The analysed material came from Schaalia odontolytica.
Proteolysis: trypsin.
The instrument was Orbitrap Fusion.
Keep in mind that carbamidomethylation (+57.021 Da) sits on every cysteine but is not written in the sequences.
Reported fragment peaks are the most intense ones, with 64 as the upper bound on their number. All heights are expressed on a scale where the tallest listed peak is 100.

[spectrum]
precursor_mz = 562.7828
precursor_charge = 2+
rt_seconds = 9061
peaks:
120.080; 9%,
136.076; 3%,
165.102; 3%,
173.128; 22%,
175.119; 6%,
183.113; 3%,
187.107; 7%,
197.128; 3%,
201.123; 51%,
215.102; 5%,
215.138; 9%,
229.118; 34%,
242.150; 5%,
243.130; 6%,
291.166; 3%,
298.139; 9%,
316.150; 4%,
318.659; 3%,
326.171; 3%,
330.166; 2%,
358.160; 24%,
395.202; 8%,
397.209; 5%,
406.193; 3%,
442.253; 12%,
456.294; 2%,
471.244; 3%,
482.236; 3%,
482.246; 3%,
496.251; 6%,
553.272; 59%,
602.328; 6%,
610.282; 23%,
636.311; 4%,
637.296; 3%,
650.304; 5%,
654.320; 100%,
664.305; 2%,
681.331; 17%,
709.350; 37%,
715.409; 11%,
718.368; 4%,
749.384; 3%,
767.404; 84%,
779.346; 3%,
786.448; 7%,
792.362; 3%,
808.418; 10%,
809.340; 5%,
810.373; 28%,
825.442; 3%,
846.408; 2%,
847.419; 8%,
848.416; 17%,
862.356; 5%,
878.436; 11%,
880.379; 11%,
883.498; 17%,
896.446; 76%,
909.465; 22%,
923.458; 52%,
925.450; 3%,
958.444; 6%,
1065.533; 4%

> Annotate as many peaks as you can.
175.119,y1 +R
395.202,y3 +GY
496.251,y4 +T
553.272,y5 +G
654.320,y6 +T
767.404,y7 +I
896.446,y8 +E
229.118,b2 +DL
358.160,b3 +E
471.244,b4 +I
636.311,y6-18
637.296,y6-17
318.659,y6-18^2
878.436,y8-18
201.123,a2
330.166,a3
197.128,internal IT-18
215.138,internal IT
136.076,immonium Y

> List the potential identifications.
#1 DLEITGTGYR, probability 0.99

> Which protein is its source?
Large ribosomal subunit protein uL6 (rplF, A0A0V8RY56), residues 86 to 95.